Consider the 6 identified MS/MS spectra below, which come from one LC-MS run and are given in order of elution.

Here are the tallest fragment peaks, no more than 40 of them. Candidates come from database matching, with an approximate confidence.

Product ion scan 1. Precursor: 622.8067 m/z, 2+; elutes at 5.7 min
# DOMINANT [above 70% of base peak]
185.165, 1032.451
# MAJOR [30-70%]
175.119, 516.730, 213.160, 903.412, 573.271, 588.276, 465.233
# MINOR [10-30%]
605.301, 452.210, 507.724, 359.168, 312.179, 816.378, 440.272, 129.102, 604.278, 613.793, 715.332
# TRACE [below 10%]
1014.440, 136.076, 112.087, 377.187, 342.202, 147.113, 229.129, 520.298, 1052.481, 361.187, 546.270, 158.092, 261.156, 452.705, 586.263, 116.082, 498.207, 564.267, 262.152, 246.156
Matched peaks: y1+ +R at 175.119, y2+ +H at 312.179, y3+ +K at 440.272, y5+ +C(cam)D at 715.332, y6+ +T at 816.378, y7+ +S at 903.412, y7++ at 452.210, y8+ +E at 1032.451, y8++ at 516.730, y9++ +I at 573.271, b2+ +VI at 213.160, b3+ +E at 342.202, y1-NH3+ at 158.092, y8-H2O+ at 1014.440, y8-H2O++ at 507.724, y9-H2O++ at 564.267, b9-H2O+ at 1052.481, a2+ at 185.165, precursor-H2O++ at 613.793, Imm-R-NH3 at 112.087
Ranking:
  VIESTC(cam)DKHR, probability 0.99
Bond coverage: 8 of 9; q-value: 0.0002; Order not fixed by the main ion series: C6-D7

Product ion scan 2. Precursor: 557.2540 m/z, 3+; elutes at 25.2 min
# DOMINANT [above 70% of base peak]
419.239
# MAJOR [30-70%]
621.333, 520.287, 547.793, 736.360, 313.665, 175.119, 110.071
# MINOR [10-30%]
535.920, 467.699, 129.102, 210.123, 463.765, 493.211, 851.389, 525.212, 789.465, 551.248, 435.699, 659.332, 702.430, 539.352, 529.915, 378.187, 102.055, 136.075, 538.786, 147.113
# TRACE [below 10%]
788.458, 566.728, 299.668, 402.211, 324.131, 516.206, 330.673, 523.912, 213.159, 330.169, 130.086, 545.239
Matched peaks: y1+ +R at 175.119, y3+ +PF at 419.239, y3++ at 210.123, y4+ +T at 520.287, y5+ +T at 621.333, y6+ +D at 736.360, y7+ +D at 851.389, b7++ at 467.699, b8++ +D at 525.212, y3-NH3+ at 402.211, b8-H2O++ at 516.206, b9-H2O++ at 566.728, precursor-CH4SO+++ at 535.920, precursor-H2O+++ at 551.248, Imm-E at 102.055
Ranking:
  KREEM(ox)EDDTTPFR, probability 0.99
Bond coverage: 6 of 12; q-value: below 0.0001; Order not fixed by the main ion series: K1-E6, P11-F12

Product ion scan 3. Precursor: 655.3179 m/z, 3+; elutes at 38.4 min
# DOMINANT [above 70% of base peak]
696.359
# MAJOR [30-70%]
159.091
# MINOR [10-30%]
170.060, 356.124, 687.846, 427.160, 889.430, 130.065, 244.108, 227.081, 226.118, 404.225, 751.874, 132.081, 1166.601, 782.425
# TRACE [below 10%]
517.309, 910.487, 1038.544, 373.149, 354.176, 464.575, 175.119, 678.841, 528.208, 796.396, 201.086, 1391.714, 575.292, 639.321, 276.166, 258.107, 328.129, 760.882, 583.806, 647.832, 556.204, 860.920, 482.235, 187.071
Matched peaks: y1+ +R at 175.119, y2+ +T at 276.166, y3+ +Q at 404.225, y4+ +L at 517.309, y6+ +QH at 782.425, y7+ +Q at 910.487, y8+ +Q at 1038.544, y9+ +Q at 1166.601, y9++ at 583.806, y10++ +Q at 647.832, y11+ +P at 1391.714, y11++ at 696.359, y12++ +E at 760.882, y13++ +A at 796.396, y14++ +E at 860.920, y15++ +G at 889.430, b2+ +WG at 244.108, b3+ +E at 373.149, y9-NH3++ at 575.292, y10-NH3++ at 639.321, y11-NH3++ at 687.846, y12-H2O++ at 751.874, internal-GE at 187.071, internal-EA at 201.086, internal-PQ at 226.118, internal-GEA at 258.107, internal-PQQ at 354.176, internal-PQQQ at 482.235, Imm-W at 159.091
Ranking:
  WGEAEPQQQQQHLQTR, probability 0.99
Bond coverage: 14 of 15; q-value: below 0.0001; Order not fixed by the main ion series: Q11-H12

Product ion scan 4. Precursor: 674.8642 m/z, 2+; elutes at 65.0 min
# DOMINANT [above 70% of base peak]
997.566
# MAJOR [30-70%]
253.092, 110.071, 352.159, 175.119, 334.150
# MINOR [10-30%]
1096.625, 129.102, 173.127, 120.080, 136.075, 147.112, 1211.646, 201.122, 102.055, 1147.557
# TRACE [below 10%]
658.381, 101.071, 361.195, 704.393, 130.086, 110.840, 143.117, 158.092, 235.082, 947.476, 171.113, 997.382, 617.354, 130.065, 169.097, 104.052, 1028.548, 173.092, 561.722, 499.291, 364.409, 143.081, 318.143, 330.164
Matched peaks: y1+ +R at 175.119, y6+ at 658.381, y9+ +PIE at 997.566, y9++ at 499.291, y10+ +V at 1096.625, y11+ +D at 1211.646, b2+ +HD at 253.092, b3+ +V at 352.159, y1-NH3+ at 158.092, b2-H2O+ at 235.082, b3-H2O+ at 334.150, Imm-E at 102.055, Imm-H at 110.071
Ranking:
  HDVPIEGAILER, probability 0.90
Bond coverage: 5 of 11; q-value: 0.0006; Order not fixed by the main ion series: P4-E6, G7-E11

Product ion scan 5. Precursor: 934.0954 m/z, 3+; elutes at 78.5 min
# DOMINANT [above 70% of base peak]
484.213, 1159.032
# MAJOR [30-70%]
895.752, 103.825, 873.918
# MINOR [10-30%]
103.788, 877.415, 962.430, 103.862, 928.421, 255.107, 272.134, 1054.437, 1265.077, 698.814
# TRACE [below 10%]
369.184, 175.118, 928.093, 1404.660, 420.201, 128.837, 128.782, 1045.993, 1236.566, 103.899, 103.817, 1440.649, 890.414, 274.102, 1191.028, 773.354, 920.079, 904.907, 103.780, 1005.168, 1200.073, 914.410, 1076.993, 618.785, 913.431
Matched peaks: y1+ +R at 175.118, y3+ +NM at 420.201, y8+ at 877.415, y11+ +PFD at 1236.566, y11++ at 618.785, y13+ +PA at 1404.660, y15++ +WR at 873.918, y18++ +TNE at 1045.993, y20++ +PE at 1159.032, y22++ +PD at 1265.077, y23+++ +R at 895.752, b2+ +DR at 272.134, b3+ +P at 369.184, b4+ +D at 484.213, b9+ at 1054.437, b11++ +WR at 698.814, b16++ at 962.430, b19++ +ASA at 1076.993, b21++ +VE at 1191.028, b2-NH3+ at 255.107, precursor-H2O+++ at 928.093, precursor-NH3+++ at 928.421, internal-DAS at 274.102
Ranking:
  DRPDPETNEWRPAPFDASAVENMR, probability 0.99
Bond coverage: 12 of 23; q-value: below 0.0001; Order not fixed by the main ion series: P5-E6, T7-E9, W10-R11, P12-A13, P14-D16, A17-A19, V20-E21, N22-M23

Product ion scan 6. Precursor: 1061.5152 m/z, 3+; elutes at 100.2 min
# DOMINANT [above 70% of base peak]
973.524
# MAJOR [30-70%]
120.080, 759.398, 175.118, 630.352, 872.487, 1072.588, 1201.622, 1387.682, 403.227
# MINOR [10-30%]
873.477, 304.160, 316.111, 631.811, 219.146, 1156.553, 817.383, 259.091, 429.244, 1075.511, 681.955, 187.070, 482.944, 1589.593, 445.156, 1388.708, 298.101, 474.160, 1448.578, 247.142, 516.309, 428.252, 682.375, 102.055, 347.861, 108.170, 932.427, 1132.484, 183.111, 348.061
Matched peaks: y1+ +R at 175.118, y2+ +E at 304.160, y3+ +V at 403.227, y4+ +L at 516.309, y5+ +N at 630.352, y6+ +E at 759.398, y7+ +L at 872.487, y8+ +T at 973.524, y9+ +V at 1072.588, y10+ +E at 1201.622, y12+ +GE at 1387.682, b2+ +FV at 247.142, b4-H2O+ at 429.244, b7-NH3+ at 817.383, a2+ at 219.146, internal-EG at 187.070, internal-EE at 259.091, internal-EEG-H2O at 298.101, internal-EEG at 316.111, internal-EEGE at 445.156, Imm-E at 102.055, Imm-F at 120.080
Ranking:
  FVTVNLC(cam)DIAEAGFEEGEEVTLENLVER, probability 0.90
Bond coverage: 12 of 27; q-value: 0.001; Order not fixed by the main ion series: F1-V2, T3-E16, G17-E18

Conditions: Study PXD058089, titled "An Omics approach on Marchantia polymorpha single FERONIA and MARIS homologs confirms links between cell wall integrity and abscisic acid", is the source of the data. The sample comes from Marchantia polymorpha. Experimental condition: run type: fraction series; material: thallus with rhizoids; pooled conditions: Tak-1, Tak-2, Mpfer-1, Mpmri-1; extract: strong cation exchange fractionation; fraction: SCX fraction 8. Proteolysis was carried out with trypsin. Instrument and fragmentation method: Q Exactive Plus, HCD.